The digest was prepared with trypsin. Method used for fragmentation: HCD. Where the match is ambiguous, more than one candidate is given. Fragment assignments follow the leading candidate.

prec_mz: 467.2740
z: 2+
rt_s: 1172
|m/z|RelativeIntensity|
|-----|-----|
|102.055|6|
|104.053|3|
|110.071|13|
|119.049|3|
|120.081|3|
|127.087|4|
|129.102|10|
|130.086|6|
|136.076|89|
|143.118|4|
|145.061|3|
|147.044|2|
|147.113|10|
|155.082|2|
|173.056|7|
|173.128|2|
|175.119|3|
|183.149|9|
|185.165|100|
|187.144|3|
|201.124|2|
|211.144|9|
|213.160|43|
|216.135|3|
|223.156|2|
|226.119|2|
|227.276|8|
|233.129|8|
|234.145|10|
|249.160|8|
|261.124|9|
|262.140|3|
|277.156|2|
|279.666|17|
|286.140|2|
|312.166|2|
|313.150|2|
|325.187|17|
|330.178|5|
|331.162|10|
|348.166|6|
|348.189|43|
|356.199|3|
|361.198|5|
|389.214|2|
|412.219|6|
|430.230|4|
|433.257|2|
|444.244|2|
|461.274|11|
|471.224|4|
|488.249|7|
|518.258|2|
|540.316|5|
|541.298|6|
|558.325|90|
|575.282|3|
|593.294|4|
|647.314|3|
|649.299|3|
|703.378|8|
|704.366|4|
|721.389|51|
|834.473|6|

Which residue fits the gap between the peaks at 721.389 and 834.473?
That is a gap of 113.084, so it matches leucine or isoleucine (L/I) (residue mass 113.084).

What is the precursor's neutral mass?
It is 932.533 Da, since (m/z − 1.00728) × 2 gives that value.

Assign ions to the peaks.
147.113	y1
234.145	y2
348.189	y3
461.274	y4
558.325	y5
279.666	y5++
721.389	y6
361.198	y6++
834.473	y7
213.160	b2
129.102	y1-H2O
130.086	y1-NH3
216.135	y2-H2O
330.178	y3-H2O
331.162	y3-NH3
444.244	y4-NH3
540.316	y5-H2O
541.298	y5-NH3
703.378	y6-H2O
704.366	y6-NH3
185.165	a2
183.149	int(PI-CO)
211.144	int(PI)
233.129	int(YP-CO)
249.160	int(LY-CO)
261.124	int(YP)
277.156	int(LY)
325.187	int(PIN)
412.219	int(PINS)
488.249	int(YPIN)
136.076	imm Y

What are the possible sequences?
* VLYPINSK: secure

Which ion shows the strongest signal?
The annotation at m/z 185.165 is a2, which stands for the first 2 residues (VL), charge 1+, minus CO.

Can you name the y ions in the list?
y1, y2, y3, y4, y5, y6 and y7.

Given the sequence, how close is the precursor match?
A theoretical m/z of 467.2738 puts the error at +0.4 ppm.

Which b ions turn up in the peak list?
b2.